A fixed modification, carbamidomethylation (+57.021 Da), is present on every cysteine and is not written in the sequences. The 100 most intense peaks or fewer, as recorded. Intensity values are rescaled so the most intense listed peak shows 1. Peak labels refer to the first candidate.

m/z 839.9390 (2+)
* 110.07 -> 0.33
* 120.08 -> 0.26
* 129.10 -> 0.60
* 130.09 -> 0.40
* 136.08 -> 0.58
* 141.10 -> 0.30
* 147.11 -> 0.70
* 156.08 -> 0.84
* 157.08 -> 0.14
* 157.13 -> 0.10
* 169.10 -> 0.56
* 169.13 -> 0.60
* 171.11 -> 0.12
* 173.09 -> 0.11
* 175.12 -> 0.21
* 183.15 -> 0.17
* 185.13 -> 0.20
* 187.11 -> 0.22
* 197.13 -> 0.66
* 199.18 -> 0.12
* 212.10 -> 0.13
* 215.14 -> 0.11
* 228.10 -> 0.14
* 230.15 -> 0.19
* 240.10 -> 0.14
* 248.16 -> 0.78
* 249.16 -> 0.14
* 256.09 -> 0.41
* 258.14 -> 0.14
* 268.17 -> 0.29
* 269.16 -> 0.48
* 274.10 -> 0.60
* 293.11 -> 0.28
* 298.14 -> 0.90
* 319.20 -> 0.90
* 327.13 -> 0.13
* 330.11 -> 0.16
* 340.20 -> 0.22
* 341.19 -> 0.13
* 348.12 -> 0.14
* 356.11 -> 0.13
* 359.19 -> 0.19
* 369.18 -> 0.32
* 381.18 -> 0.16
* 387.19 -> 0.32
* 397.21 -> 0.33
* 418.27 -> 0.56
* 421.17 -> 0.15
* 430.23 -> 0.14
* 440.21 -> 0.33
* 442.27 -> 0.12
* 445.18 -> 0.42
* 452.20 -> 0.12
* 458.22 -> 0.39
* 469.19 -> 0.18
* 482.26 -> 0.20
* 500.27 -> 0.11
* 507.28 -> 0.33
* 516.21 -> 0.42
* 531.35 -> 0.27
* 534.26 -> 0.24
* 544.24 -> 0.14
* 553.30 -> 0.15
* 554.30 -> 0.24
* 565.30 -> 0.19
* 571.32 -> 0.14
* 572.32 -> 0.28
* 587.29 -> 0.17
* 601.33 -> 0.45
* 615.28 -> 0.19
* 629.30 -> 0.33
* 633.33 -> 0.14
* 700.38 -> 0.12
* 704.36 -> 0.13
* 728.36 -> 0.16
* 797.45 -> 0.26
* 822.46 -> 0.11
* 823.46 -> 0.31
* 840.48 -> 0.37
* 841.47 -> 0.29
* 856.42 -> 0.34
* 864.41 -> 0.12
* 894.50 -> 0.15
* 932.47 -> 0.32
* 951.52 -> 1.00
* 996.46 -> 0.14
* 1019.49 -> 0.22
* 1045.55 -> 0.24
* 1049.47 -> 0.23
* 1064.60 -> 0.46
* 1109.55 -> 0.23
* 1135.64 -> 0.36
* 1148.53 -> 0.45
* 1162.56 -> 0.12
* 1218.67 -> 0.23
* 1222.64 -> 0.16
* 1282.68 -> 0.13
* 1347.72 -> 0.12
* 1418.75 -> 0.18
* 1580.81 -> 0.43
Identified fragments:
147.11 → y1
248.16 → y2
319.20 → y3
418.27 → y4
531.35 → y5
823.46 → y7
894.50 → y8
951.52 → y9
1064.60 → y10
1135.64 → y11
1282.68 → y12
197.13 → b2
268.17 → b3
397.21 → b4
544.24 → b5
615.28 → b6
728.36 → b7
856.42 → b9
1019.49 → b10
1148.53 → b11
129.10 → y1-H2O
130.09 → y1-NH3
230.15 → y2-H2O
1218.67 → y12-CH4SO
633.33 → y12-NH3 2+
1347.72 → y13-CH4SO
1418.75 → y14-CH4SO
169.13 → a2
587.29 → a6
298.14 → internal PAE
330.11 → internal AEM(ox)-H2O
348.12 → internal AEM(ox)
421.17 → internal GAYE
445.18 → internal PAEM(ox)
516.21 → internal PAEM(ox)A
629.30 → internal PAEM(ox)AL
136.08 → Y immonium
249.16 → y2 isotope
Possible peptides:
1) VPAEM(ox)ALGAYEIVATK, high, 95%
PTMs: oxidation on M5 | Chemical formula: C75H123N17O24S | Monoisotopic mass: 1677.8648 Da | Explained intensity: 49% | Observed mass: 1677.863 Da | Order taken from the database: V1-P2

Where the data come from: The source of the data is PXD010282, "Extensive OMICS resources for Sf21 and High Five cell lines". The study's record names Spodoptera frugiperda and Trichoplusia ni. Experimental condition: strain: Sf21; material: cells; extract: tryptic peptides, high pH reversed-phase prefractionated; method: MaxQuant Andromeda peak list, HCD FTMS. Enzyme used for proteolysis: trypsin. Note that fragments of known charge are reported as if singly charged.